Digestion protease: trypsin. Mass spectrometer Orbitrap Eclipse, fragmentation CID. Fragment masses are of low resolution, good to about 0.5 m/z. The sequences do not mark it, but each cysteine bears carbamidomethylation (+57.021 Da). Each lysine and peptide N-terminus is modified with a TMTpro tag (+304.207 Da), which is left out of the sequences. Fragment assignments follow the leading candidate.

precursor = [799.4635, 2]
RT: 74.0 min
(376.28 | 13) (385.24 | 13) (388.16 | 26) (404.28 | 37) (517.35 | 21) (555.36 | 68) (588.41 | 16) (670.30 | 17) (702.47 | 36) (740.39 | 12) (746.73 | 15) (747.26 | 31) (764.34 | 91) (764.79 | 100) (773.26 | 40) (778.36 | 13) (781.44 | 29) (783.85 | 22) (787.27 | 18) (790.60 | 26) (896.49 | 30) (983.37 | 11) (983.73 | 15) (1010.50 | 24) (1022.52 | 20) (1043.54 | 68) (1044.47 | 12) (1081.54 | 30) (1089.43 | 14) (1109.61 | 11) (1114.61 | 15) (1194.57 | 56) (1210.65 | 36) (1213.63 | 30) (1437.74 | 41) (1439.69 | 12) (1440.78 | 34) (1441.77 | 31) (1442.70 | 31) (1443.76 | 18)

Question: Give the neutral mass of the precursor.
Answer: The neutral mass is 1596.912 Da, from (m/z − 1.00728) × 2.

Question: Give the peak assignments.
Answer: 385.24 = y3, 555.36 = y5, 670.30 = y6, 896.49 = y8, 1010.50 = y9, 1081.54 = y10, 1194.57 = y11, 404.28 = b1, 517.35 = b2, 588.41 = b3, 702.47 = b4, 1043.54 = b7, 1114.61 = b8, 1213.63 = b9, 376.28 = a1, 781.44 = b5-H2O or y7-H2O, 790.60 = precursor-H2O^2, 1044.47 = b7 13C

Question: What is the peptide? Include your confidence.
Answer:
1. VLANPEDAVPLR, 0.99

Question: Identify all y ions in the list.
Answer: y3, y5, y6, y8, y9, y10 and y11.

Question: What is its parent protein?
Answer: DNA 3'-5' helicase (KY5_4888, A0A291QEG4), residues 468 to 479.

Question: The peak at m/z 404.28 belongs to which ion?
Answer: Ion: b1. m/z: 404.28. Corresponds to the first residue (V), charge 1+.

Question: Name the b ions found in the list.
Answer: b1, b2, b3, b4, b7, b8 and b9.